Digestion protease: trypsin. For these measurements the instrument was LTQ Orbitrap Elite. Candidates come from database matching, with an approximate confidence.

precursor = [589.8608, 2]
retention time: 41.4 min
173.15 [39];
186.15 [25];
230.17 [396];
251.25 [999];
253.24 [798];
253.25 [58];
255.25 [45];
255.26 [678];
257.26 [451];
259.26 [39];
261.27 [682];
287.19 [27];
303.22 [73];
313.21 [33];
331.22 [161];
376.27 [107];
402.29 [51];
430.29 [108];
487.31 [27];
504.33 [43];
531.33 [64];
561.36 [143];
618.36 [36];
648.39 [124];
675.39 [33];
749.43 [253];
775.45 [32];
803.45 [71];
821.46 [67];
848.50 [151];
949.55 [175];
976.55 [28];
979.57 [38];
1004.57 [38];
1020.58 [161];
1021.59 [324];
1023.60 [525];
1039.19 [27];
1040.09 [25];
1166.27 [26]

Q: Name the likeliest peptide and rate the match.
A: (+229.16)-TVTSGQK(+229.16) - 0.99

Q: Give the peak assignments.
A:
m/z 230.17: intact tag
m/z 749.43: y5
m/z 331.22: b1
m/z 848.50: y6
m/z 561.36: y3
m/z 648.39: y4
m/z 430.29: b2
m/z 376.27: y1
m/z 303.22: a1
m/z 803.45: b6
m/z 531.33: b3
m/z 402.29: a2
m/z 504.33: y2
m/z 618.36: b4
m/z 675.39: b5
m/z 775.45: a6
m/z 487.31: y2-NH3

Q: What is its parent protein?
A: Outer dense fiber protein 3 (MGAL_10B080979, A0A8B6DGA0), residues 147 to 153.

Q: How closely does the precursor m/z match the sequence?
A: The theoretical m/z is 589.8609, which gives an error of -0.2 ppm.

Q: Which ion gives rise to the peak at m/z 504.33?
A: The peak at m/z 504.33 is y2: the last 2 residues (QK), charge 1+.